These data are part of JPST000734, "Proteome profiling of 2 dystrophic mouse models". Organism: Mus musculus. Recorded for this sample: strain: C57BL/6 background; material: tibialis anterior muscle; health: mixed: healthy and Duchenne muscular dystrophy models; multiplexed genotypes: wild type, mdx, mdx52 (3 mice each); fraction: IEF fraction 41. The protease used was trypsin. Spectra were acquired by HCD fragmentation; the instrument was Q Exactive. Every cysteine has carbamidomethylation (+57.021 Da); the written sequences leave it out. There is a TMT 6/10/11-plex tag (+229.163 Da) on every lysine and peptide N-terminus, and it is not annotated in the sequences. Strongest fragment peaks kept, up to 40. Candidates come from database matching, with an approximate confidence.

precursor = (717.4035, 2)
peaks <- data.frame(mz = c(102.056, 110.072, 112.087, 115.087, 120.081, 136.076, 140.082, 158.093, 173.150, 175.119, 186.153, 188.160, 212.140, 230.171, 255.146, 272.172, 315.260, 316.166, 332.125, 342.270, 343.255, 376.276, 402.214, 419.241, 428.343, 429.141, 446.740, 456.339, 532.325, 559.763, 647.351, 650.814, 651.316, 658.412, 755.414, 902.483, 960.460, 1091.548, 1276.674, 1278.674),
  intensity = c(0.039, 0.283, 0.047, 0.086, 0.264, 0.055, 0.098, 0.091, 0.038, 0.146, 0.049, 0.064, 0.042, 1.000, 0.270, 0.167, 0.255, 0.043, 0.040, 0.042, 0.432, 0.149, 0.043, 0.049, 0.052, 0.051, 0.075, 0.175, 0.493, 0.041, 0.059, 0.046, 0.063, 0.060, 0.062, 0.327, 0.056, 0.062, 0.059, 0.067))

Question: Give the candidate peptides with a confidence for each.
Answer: IIW(+15.99)EDIFPR
Conf.: 90%

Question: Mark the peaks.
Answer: 102.056 -> Imm-E, 112.087 -> Imm-R-NH3, 120.081 -> Imm-F, 158.093 -> y1-NH3, 175.119 -> y1, 230.171 -> tag ion, 255.146 -> y2-NH3, 272.172 -> y2, 315.260 -> a1, 316.166 -> internal IW(+15.99), 332.125 -> internal W(+15.99)E, 343.255 -> b1, 402.214 -> y3-NH3, 419.241 -> y3, 428.343 -> a2, 456.339 -> b2, 532.325 -> y4, 647.351 -> y5, 658.412 -> b3, 902.483 -> b5, 960.460 -> y7-H2O, 1091.548 -> y8